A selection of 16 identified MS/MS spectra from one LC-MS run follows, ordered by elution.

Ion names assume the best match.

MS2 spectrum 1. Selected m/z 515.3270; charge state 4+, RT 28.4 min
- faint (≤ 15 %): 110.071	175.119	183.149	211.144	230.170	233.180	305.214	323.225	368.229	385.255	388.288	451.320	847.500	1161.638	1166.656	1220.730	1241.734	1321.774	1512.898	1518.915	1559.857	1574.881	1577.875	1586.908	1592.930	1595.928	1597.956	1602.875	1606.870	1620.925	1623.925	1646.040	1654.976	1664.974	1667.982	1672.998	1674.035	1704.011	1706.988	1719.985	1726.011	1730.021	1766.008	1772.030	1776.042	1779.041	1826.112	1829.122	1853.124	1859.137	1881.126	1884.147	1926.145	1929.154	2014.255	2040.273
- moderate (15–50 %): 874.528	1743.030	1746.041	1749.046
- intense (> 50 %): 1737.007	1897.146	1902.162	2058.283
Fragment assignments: 175.12 -> y1 | 385.26 -> y3 | 1220.73 -> y8 | 1321.77 -> y9 | 1241.73 -> b6 | 1674.04 -> b7 | 368.23 -> y3-NH3 | 1646.04 -> a7 | 2058.28 -> prec | 305.21 -> cleaved tag
Leading candidate: (+304.21)-K(+304.21)TSTSQK(+304.21)PLR - good, 90%
Mods: a TMTpro tag on the N-terminus, a TMTpro tag on K1 and a TMTpro tag on K7 | Error: +0.5 ppm | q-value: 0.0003

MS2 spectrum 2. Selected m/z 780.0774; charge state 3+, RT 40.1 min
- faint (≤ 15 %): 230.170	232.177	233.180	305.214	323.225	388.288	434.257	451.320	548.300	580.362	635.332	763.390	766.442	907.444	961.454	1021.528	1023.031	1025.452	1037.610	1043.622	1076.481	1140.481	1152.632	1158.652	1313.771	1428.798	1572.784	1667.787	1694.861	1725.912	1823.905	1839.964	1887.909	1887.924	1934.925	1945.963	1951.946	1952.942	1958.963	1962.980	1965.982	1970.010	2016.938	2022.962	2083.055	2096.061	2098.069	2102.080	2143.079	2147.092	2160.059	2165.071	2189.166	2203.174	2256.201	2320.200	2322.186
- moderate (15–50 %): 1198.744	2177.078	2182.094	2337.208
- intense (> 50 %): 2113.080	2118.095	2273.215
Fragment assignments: 451.32 -> y1 | 580.36 -> y2 | 766.44 -> y3 | 1198.74 -> y4 | 1313.77 -> y5 | 1428.80 -> y6 | 434.26 -> b1 | 548.30 -> b2 | 635.33 -> b3 | 763.39 -> b4 | 1025.45 -> b6 | 1140.48 -> b7 | 1572.78 -> b8 | 1887.91 -> b10 | 1887.92 -> y10-NH3 | 961.45 -> b6-CH4SO | 1076.48 -> b7-CH4SO | 1694.86 -> b9-CH4SO | 1823.91 -> b10-CH4SO | 305.21 -> cleaved tag
Leading candidate: (+304.21)-ENSQM(+15.99)DDK(+304.21)WEK(+304.21) - good, 90%
Mods: a TMTpro tag on the N-terminus, oxidation on M5, a TMTpro tag on K8 and a TMTpro tag on K11 | Error: +0.5 ppm | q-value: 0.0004

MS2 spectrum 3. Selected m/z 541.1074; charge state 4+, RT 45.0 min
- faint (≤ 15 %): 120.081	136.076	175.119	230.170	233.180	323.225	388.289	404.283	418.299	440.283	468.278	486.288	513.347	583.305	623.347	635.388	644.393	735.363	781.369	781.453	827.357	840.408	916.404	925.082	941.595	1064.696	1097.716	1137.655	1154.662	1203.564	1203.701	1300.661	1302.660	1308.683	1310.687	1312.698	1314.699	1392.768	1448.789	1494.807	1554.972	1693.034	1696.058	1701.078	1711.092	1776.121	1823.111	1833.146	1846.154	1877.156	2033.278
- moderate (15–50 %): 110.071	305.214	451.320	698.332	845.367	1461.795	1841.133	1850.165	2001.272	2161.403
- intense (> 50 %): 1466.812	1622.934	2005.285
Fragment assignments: 451.32 -> y1 | 1097.72 -> y4 | 1064.70 -> b4 | 1711.09 -> b7 | 2161.40 -> prec | 305.21 -> cleaved tag
Leading candidate: (+304.21)-K(+304.21)LVDK(+304.21)VDK(+304.21) - good, 85%
Mods: a TMTpro tag on the N-terminus, a TMTpro tag on K1, a TMTpro tag on K5 and a TMTpro tag on K8 | Error: +0.8 ppm | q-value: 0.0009

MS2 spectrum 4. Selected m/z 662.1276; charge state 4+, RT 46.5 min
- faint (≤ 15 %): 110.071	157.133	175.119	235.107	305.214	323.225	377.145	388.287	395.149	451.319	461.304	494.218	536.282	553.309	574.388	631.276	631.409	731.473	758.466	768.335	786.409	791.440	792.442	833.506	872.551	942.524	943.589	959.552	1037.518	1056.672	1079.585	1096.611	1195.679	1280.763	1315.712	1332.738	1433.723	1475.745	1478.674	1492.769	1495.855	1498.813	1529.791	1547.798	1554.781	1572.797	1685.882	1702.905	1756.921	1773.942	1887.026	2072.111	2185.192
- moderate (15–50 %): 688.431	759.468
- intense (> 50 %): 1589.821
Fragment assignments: 175.12 -> y1 | 553.31 -> y5 | 959.55 -> y8 | 1096.61 -> y9 | 1195.68 -> y10 | 1332.74 -> y11 | 1492.77 -> y12 | 1589.82 -> y13 | 1702.91 -> y14 | 1773.94 -> y15 | 1887.03 -> y16 | 2072.11 -> y19 | 2185.19 -> y20 | 461.30 -> b2 | 574.39 -> b3 | 631.41 -> b4 | 688.43 -> b5 | 759.47 -> b6 | 872.55 -> b7 | 943.59 -> b8 | 1056.67 -> b9 | 536.28 -> y5-NH3 | 942.52 -> y8-NH3 | 1079.59 -> y9-NH3 | 1315.71 -> y11-NH3 | 1475.75 -> y12-NH3 | 1572.80 -> y13-NH3 | 786.41 -> y13-H2O²⁺ | 1685.88 -> y14-NH3 | 1756.92 -> y15-NH3 | 731.47 -> a6 | 395.15 -> internal PC(+57.02)H | 494.22 -> internal PC(+57.02)HV | 631.28 -> internal PC(+57.02)HVH | 768.34 -> internal PC(+57.02)HVHH | 110.07 -> Imm-H | 305.21 -> cleaved tag
Leading candidate: (+304.21)-GVLGGALAIPC(+57.02)HVHHLRPPPSR - firm, 99%
Mods: a TMTpro tag on the N-terminus and carbamidomethylation on C11 | Error: -0.3 ppm | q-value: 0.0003

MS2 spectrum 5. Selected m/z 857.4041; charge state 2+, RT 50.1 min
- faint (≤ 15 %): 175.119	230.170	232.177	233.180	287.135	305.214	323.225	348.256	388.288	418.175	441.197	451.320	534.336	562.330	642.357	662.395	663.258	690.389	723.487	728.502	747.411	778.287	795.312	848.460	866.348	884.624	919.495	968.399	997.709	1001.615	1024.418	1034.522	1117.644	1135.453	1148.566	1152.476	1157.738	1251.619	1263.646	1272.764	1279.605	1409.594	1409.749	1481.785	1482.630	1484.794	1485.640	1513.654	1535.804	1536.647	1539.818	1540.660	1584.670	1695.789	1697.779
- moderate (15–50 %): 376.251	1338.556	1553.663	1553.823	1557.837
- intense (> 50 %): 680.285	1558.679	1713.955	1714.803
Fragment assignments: 175.12 -> y1 | 680.29 -> y6 | 795.31 -> y7 | 866.35 -> y8 | 1024.42 -> y10 | 1152.48 -> y11 | 1338.56 -> y12 | 376.25 -> b1 | 562.33 -> b2 | 690.39 -> b3 | 747.41 -> b4 | 848.46 -> b5 | 919.50 -> b6 | 1034.52 -> b7 | 1148.57 -> b9 | 1279.61 -> b10 | 287.14 -> y2-NH3 | 418.18 -> y3-NH3 | 663.26 -> y6-NH3 | 778.29 -> y7-NH3 | 1135.45 -> y11-NH3 | 348.26 -> a1 | 534.34 -> a2 | 662.40 -> a3 | 1251.62 -> a10 | 305.21 -> cleaved tag
Leading candidate: (+304.21)-AWQGTADGGMMER - firm, 99%
Mods: a TMTpro tag on the N-terminus | Error: +0.1 ppm | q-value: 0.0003

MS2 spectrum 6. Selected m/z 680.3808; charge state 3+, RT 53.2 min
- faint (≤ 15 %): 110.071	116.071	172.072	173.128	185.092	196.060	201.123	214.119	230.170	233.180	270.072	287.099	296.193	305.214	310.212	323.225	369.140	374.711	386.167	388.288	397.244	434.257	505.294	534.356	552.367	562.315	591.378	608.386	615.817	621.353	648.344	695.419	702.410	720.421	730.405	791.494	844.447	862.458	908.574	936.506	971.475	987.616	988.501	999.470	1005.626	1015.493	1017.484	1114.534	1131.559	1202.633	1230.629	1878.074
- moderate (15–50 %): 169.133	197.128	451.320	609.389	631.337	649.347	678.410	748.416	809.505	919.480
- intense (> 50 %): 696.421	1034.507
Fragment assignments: 451.32 -> y1 | 552.37 -> y2 | 609.39 -> y3 | 696.42 -> y4 | 809.51 -> y5 | 908.57 -> y6 | 1005.63 -> y7 | 434.26 -> b1 | 505.29 -> b2 | 562.32 -> b3 | 649.35 -> b4 | 748.42 -> b5 | 862.46 -> b6 | 919.48 -> b7 | 1034.51 -> b8 | 1131.56 -> b9 | 1230.63 -> b10 | 534.36 -> y2-H2O | 591.38 -> y3-H2O | 296.19 -> y3-H2O²⁺ | 678.41 -> y4-H2O | 791.49 -> y5-H2O | 987.62 -> y7-H2O | 631.34 -> b4-H2O | 730.41 -> b5-H2O | 844.45 -> b6-H2O | 1017.48 -> b8-NH3 | 1114.53 -> b9-NH3 | 621.35 -> a4 | 720.42 -> a5 | 1202.63 -> a10 | 169.13 -> internal PV-CO | 172.07 -> internal NG | 173.13 -> internal LS-CO | 197.13 -> internal PV | 201.12 -> internal LS | 214.12 -> internal VN | 287.10 -> internal NGD | 310.21 -> internal PVL | 386.17 -> internal VNGD | 397.24 -> internal PVLS | 305.21 -> cleaved tag
Leading candidate: (+304.21)-EAGSVNGDPVLSGTK(+304.21) - firm, 99%
Mods: a TMTpro tag on the N-terminus and a TMTpro tag on K15 | Error: +0.7 ppm | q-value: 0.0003

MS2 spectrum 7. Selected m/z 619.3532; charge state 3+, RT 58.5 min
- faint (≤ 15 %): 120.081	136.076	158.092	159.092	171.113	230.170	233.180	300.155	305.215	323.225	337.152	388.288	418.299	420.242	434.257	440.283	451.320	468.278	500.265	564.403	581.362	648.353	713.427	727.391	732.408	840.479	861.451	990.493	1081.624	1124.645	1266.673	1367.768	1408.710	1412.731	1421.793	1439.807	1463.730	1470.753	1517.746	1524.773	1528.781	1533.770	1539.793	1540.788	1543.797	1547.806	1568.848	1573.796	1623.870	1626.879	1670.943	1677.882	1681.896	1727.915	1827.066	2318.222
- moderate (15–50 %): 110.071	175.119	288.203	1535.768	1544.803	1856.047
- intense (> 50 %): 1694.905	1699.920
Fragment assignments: 175.12 -> y1 | 288.20 -> y2 | 732.41 -> y6 | 861.45 -> y7 | 990.49 -> y8 | 434.26 -> b1 | 1124.65 -> b4 | 1439.81 -> b7 | 1568.85 -> b8 | 158.09 -> y1-NH3 | 1421.79 -> b7-H2O | 1856.05 -> prec | 305.22 -> cleaved tag
Leading candidate: (+304.21)-EK(+304.21)EELMAELR - good, 90%
Mods: a TMTpro tag on the N-terminus and a TMTpro tag on K2 | Error: +0.4 ppm | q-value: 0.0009

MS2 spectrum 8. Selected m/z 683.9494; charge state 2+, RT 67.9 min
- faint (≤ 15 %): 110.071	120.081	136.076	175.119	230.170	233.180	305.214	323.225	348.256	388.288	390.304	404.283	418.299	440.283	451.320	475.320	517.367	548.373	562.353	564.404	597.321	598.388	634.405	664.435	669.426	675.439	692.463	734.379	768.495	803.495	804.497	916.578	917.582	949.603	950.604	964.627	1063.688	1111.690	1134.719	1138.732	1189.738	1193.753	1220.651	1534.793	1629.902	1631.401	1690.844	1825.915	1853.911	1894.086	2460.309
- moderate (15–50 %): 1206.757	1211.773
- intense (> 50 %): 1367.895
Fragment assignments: 451.32 -> y1 | 564.40 -> y2 | 692.46 -> y3 | 949.60 -> y6 | 418.30 -> b1 | 475.32 -> b2 | 562.35 -> b3 | 675.44 -> b4 | 803.50 -> b5 | 916.58 -> b6 | 390.30 -> a1 | 305.21 -> cleaved tag
Leading candidate: (+304.21)-IGSLQLK(+304.21) - good, 90%
Mods: a TMTpro tag on the N-terminus and a TMTpro tag on K7 | Error: +0.1 ppm | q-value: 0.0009

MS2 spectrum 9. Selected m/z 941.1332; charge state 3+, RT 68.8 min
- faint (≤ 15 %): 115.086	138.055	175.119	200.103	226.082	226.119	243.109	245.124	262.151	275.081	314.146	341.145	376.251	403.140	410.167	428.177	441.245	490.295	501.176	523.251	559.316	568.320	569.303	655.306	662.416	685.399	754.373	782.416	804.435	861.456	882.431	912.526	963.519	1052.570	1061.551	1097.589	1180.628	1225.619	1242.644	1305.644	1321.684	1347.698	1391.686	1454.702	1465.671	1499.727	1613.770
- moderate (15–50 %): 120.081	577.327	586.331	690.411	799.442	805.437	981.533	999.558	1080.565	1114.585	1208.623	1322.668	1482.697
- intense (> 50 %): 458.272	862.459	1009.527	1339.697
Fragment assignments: 175.12 -> y1 | 262.15 -> y2 | 458.27 -> y4 | 586.33 -> y5 | 685.40 -> y6 | 799.44 -> y7 | 912.53 -> y8 | 999.56 -> y9 | 1114.59 -> y10 | 1242.64 -> y11 | 1339.70 -> y12 | 1499.73 -> y13 | 1613.77 -> y14 | 376.25 -> b1 | 490.30 -> b2 | 577.33 -> b3 | 690.41 -> b4 | 805.44 -> b5 | 862.46 -> b6 | 1009.53 -> b7 | 1080.57 -> b8 | 1208.62 -> b9 | 1322.67 -> b10 | 1482.70 -> b11 | 245.12 -> y2-NH3 | 441.25 -> y4-NH3 | 568.32 -> y5-H2O | 569.30 -> y5-NH3 | 782.42 -> y7-NH3 | 1225.62 -> y11-NH3 | 1321.68 -> y12-H2O | 559.32 -> b3-H2O | 1305.64 -> b10-NH3 | 1465.67 -> b11-NH3 | 662.42 -> a4 | 981.53 -> a7 | 1052.57 -> a8 | 1180.63 -> a9 | 1454.70 -> a11 | 200.10 -> internal AQ | 226.12 -> internal PQ | 243.11 -> internal QN | 275.08 -> internal NC(+57.02) | 314.15 -> internal AQN | 341.15 -> internal PQD | 403.14 -> internal QNC(+57.02) | 428.18 -> internal PQDS | 501.18 -> internal C(+57.02)PQD | 655.31 -> internal PQDSIN | 120.08 -> Imm-F
Leading candidate: (+304.21)-ANSLDGFAQNC(+57.02)PQDSINVQPVSR - firm, 99%
Mods: a TMTpro tag on the N-terminus and carbamidomethylation on C11 | Error: -0.3 ppm | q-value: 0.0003

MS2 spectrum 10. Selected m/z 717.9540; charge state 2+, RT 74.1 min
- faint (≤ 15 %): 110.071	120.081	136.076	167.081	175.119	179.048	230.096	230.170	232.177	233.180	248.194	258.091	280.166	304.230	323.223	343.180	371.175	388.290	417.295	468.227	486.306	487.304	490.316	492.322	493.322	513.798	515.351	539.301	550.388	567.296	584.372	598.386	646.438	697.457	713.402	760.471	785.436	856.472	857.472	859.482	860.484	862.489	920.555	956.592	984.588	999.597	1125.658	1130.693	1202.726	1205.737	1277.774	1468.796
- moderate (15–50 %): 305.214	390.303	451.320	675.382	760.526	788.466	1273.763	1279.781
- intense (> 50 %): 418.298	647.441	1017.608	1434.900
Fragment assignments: 451.32 -> y1 | 550.39 -> y2 | 647.44 -> y3 | 760.53 -> y4 | 920.56 -> y5 | 1017.61 -> y6 | 418.30 -> b1 | 515.35 -> b2 | 675.38 -> b3 | 788.47 -> b4 | 984.59 -> b6 | 390.30 -> a1 | 760.47 -> a4 | 956.59 -> a6 | 1434.90 -> prec | 230.10 -> internal PC(+57.02)-CO | 258.09 -> internal PC(+57.02) | 371.18 -> internal PC(+57.02)L | 468.23 -> internal PC(+57.02)LP | 567.30 -> internal PC(+57.02)LPV | 305.21 -> cleaved tag
Leading candidate: (+304.21)-LPC(+57.02)LPVK(+304.21) - firm, 99%
Mods: a TMTpro tag on the N-terminus, carbamidomethylation on C3 and a TMTpro tag on K7 | Error: +0.6 ppm | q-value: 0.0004

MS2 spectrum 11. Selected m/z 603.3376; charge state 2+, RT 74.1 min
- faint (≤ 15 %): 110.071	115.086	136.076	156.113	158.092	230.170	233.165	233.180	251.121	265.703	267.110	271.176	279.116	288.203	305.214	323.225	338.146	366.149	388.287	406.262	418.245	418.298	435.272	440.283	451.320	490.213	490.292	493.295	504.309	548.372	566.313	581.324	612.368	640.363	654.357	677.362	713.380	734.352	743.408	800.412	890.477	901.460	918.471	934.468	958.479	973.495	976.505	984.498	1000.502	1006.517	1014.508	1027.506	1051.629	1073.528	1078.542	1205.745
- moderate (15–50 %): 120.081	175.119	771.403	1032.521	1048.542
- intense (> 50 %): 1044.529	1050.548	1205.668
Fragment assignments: 175.12 -> y1 | 288.20 -> y2 | 435.27 -> y3 | 566.31 -> y4 | 713.38 -> y5 | 800.41 -> y6 | 406.26 -> b1 | 493.30 -> b2 | 640.36 -> b3 | 771.40 -> b4 | 918.47 -> b5 | 158.09 -> y1-NH3 | 271.18 -> y2-NH3 | 418.25 -> y3-NH3 | 612.37 -> a3 | 743.41 -> a4 | 890.48 -> a5 | 1205.67 -> prec | 366.15 -> internal SFM | 120.08 -> Imm-F | 305.21 -> cleaved tag
Leading candidate: (+304.21)-TSFMFLR - firm, 99%
Mods: a TMTpro tag on the N-terminus | Error: +0.6 ppm | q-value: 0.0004

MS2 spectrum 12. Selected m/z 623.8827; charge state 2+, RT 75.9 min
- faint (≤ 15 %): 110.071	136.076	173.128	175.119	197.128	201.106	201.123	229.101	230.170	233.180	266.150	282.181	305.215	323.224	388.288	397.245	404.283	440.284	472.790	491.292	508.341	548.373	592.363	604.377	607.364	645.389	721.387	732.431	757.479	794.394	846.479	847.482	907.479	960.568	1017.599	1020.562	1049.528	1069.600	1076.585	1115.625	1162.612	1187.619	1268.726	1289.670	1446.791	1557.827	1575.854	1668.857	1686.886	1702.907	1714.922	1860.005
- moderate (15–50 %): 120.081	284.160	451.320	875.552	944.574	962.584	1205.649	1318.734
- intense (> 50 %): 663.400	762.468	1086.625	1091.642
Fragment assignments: 175.12 -> y1 | 491.29 -> b1 | 604.38 -> b2 | 732.43 -> b3 | 846.48 -> b4 | 305.22 -> cleaved tag | 847.48 -> b4+i
Leading candidate: (+304.21)-WIQNIIR - good, 90%
Mods: a TMTpro tag on the N-terminus | Error: -0.8 ppm | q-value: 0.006

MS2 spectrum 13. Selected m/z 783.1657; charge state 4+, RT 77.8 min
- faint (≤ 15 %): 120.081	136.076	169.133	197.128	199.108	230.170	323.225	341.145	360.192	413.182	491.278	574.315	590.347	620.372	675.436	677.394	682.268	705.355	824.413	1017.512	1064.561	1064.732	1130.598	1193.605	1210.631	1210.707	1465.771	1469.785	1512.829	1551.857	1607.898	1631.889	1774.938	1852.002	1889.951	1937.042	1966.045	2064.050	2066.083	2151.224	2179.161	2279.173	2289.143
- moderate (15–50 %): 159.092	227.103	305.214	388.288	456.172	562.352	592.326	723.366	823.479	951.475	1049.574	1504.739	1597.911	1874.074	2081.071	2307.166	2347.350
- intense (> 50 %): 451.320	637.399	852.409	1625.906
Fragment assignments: 451.32 -> y1 | 637.40 -> y2 | 823.48 -> y3 | 1049.57 -> y5 | 1504.74 -> y9 | 1937.04 -> y10 | 2066.08 -> y11 | 2179.16 -> y12 | 491.28 -> b2 | 592.33 -> b3 | 723.37 -> b4 | 852.41 -> b5 | 951.48 -> b6 | 1064.56 -> b7 | 1193.61 -> b8 | 1625.91 -> b9 | 1852.00 -> b11 | 1966.05 -> b12 | 2081.07 -> b13 | 2307.17 -> b15 | 620.37 -> y2-NH3 | 574.32 -> b3-H2O | 705.36 -> b4-H2O | 1607.90 -> b9-H2O | 2064.05 -> b13-NH3 | 2289.14 -> b15-H2O | 824.41 -> a5 | 1597.91 -> a9 | 2279.17 -> a15 | 199.11 -> internal PE-CO | 227.10 -> internal PE | 341.15 -> internal PEN | 413.18 -> internal PEW | 456.17 -> internal PEND | 562.35 -> internal EK(+304.21) | 675.44 -> internal IEK(+304.21) | 682.27 -> internal PENDPE | 159.09 -> Imm-W | 305.21 -> cleaved tag
Leading candidate: (+304.21)-GETMEVIEK(+304.21)PENDPEWWK(+304.21) - firm, 99%
Mods: a TMTpro tag on the N-terminus, a TMTpro tag on K9 and a TMTpro tag on K18 | Error: +0.9 ppm | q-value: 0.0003

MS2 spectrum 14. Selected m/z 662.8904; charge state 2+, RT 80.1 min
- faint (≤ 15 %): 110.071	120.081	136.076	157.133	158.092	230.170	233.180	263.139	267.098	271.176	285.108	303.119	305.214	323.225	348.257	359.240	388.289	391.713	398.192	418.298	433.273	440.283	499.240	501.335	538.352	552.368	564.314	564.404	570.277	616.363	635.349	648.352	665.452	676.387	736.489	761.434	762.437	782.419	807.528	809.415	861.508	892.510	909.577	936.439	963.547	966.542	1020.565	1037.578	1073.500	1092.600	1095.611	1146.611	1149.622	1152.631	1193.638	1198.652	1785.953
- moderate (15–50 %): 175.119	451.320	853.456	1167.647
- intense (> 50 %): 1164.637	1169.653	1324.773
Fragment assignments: 175.12 -> y1 | 359.24 -> y3 | 892.51 -> y8 | 963.55 -> y9 | 433.27 -> b2 | 564.31 -> b3 | 635.35 -> b4 | 782.42 -> b5 | 853.46 -> b6 | 966.54 -> b7 | 1037.58 -> b8 | 158.09 -> y1-NH3 | 271.18 -> y2-NH3 | 1324.77 -> prec | 120.08 -> Imm-F | 305.21 -> cleaved tag
Leading candidate: (+304.21)-GAMAFALAIR - firm, 99%
Mods: a TMTpro tag on the N-terminus | Error: +0.4 ppm | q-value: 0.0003

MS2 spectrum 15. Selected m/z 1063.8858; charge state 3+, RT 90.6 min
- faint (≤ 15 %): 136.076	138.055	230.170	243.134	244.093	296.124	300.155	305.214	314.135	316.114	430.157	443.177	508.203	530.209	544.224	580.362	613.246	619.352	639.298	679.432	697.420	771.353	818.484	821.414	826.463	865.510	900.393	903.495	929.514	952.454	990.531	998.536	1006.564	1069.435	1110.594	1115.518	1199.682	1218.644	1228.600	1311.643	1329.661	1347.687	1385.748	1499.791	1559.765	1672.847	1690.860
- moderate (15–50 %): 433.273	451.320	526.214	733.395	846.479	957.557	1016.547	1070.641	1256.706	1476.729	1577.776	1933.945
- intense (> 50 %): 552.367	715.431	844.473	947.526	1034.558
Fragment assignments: 451.32 -> y1 | 552.37 -> y2 | 715.43 -> y3 | 844.47 -> y4 | 957.56 -> y5 | 1070.64 -> y6 | 1199.68 -> y7 | 1256.71 -> y8 | 1385.75 -> y9 | 1499.79 -> y10 | 433.27 -> b1 | 619.35 -> b2 | 733.40 -> b3 | 846.48 -> b4 | 947.53 -> b5 | 1034.56 -> b6 | 1218.64 -> b8 | 1347.69 -> b9 | 1476.73 -> b10 | 1577.78 -> b11 | 1690.86 -> b12 | 1933.95 -> b14 | 697.42 -> y3-H2O | 826.46 -> y4-H2O | 929.51 -> b5-H2O | 1016.55 -> b6-H2O | 1559.77 -> b11-H2O | 1672.85 -> b12-H2O | 818.48 -> a4 | 1006.56 -> a6 | 243.13 -> internal EL | 244.09 -> internal NE | 296.12 -> internal PSE-H2O | 300.16 -> internal GEL | 314.14 -> internal PSE | 316.11 -> internal EGE | 430.16 -> internal NEGE | 443.18 -> internal PSEE | 544.22 -> internal PSEET | 136.08 -> Imm-Y | 305.21 -> cleaved tag
Leading candidate: (+304.21)-QWNLTSPSEETLNEGELLEYTK(+304.21) - firm, 99%
Mods: a TMTpro tag on the N-terminus and a TMTpro tag on K22 | Error: -0.6 ppm | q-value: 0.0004

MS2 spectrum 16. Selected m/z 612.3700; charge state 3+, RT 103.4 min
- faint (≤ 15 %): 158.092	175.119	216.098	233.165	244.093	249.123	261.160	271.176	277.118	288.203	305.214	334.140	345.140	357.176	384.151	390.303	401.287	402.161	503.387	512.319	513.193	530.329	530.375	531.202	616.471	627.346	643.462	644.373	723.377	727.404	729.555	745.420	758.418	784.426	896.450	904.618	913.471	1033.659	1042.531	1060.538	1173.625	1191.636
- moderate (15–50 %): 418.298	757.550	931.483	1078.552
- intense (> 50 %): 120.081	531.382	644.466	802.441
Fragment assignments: 175.12 -> y1 | 288.20 -> y2 | 401.29 -> y3 | 530.33 -> y4 | 644.37 -> y5 | 745.42 -> y6 | 802.44 -> y7 | 931.48 -> y8 | 1078.55 -> y9 | 1191.64 -> y10 | 418.30 -> b1 | 531.38 -> b2 | 644.47 -> b3 | 757.55 -> b4 | 904.62 -> b5 | 1033.66 -> b6 | 158.09 -> y1-NH3 | 271.18 -> y2-NH3 | 512.32 -> y4-H2O | 627.35 -> y5-NH3 | 727.40 -> y6-H2O | 784.43 -> y7-H2O | 913.47 -> y8-H2O | 1060.54 -> y9-H2O | 1173.63 -> y10-H2O | 390.30 -> a1 | 503.39 -> a2 | 616.47 -> a3 | 729.56 -> a4 | 216.10 -> internal TN | 233.17 -> internal IF-CO | 244.09 -> internal NE | 249.12 -> internal FE-CO | 261.16 -> internal IF | 277.12 -> internal FE | 334.14 -> internal FEG | 345.14 -> internal TNE | 357.18 -> internal NEI | 402.16 -> internal EGTN | 120.08 -> Imm-F | 305.21 -> cleaved tag
Leading candidate: (+304.21)-ILLIFEGTNEILR - firm, 99%
Mods: a TMTpro tag on the N-terminus | Error: -0.4 ppm | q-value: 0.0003

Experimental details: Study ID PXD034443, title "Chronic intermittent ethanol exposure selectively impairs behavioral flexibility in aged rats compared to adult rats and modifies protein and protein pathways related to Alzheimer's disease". Source organism: Rattus norvegicus. Experimental condition: material: hippocampus; time: young adult (8 weeks old at start); tmt mix: ethanol gavage and water gavage rats; fraction: 20. Enzymatic digestion was performed using trypsin. What were the spectra measured on? Q Exactive HF.